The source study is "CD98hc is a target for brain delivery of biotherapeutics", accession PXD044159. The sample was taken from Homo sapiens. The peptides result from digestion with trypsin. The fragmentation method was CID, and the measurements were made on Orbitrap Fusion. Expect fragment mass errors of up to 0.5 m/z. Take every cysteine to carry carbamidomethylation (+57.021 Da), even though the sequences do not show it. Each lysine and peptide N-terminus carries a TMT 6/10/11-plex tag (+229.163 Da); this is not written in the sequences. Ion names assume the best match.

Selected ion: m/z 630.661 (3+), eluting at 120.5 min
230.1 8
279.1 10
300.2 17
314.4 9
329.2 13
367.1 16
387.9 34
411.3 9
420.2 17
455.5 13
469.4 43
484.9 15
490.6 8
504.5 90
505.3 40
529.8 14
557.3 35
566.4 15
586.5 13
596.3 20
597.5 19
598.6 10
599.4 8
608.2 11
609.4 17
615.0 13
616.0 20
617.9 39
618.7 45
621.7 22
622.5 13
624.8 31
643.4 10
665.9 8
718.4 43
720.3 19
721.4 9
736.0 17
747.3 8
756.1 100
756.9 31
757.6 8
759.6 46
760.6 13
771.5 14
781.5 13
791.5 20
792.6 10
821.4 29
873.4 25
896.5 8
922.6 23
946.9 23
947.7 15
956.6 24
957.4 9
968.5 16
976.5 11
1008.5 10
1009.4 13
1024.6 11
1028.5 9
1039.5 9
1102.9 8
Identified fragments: {"420.2": "y4", "557.3": "y5", "279.1": "y5^2", "720.3": "y6", "821.4": "y7", "411.3": "y7^2", "968.5": "y8", "484.9": "y8^2", "566.4": "y9^2", "781.5": "y13^2", "329.2": "b1", "596.3": "b4", "759.6": "b5", "922.6": "b6", "736.0": "b10^2", "771.5": "b11^2", "624.8": "prec-H2O^3", "721.4": "y6 iso1", "760.6": "b5 iso1"}
Sequence: VPGLYYFTYHASSR
P(correct): 99%
Modified residues: only the fixed ones; Theoretical neutral mass: 1888.9675 Da; Share of listed intensity explained: 28%; Bonds covered: 9 of 13; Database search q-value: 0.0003; From protein: Complement C1q subcomponent subunit B (C1QB, P02746); Residues: 164-177; Species: Homo sapiens; Order not shown by the fragments: P2-L4, S12-R14